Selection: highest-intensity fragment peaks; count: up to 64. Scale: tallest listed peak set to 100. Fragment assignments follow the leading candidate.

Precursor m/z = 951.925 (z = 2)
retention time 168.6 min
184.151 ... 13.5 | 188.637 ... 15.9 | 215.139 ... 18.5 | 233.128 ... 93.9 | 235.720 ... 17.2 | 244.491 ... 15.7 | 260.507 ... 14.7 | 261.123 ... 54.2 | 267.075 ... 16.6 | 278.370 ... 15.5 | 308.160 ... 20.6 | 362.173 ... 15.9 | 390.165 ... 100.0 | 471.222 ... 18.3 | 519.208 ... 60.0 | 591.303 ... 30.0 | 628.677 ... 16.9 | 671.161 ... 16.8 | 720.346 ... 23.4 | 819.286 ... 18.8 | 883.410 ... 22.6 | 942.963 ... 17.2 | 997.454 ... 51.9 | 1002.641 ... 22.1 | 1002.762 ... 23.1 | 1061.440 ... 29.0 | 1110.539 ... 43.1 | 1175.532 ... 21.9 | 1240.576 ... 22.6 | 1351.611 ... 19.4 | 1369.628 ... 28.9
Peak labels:
y7-CH4SO	997.454
y8-CH4SO	1110.539
y4-CH4SO	591.303
y7	1061.440
y5-CH4SO	720.346
y6-CH4SO	883.410
b3	308.160
b4	471.222
Plausible peptides:
* [Gln->pyro-Glu]-QVPYEELNYEWFM[Oxidation]R (confidence 0.60)
Neutral mass: 1901.835 Da

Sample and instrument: Taxon: Chlorobaculum tepidum TLS. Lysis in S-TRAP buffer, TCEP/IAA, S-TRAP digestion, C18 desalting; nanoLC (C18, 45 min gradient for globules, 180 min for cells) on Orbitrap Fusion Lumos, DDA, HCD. Sample conditions: material: whole cell lysate; time: 20 hours post incubation. Digestion protease: trypsin. Fragmented using HCD.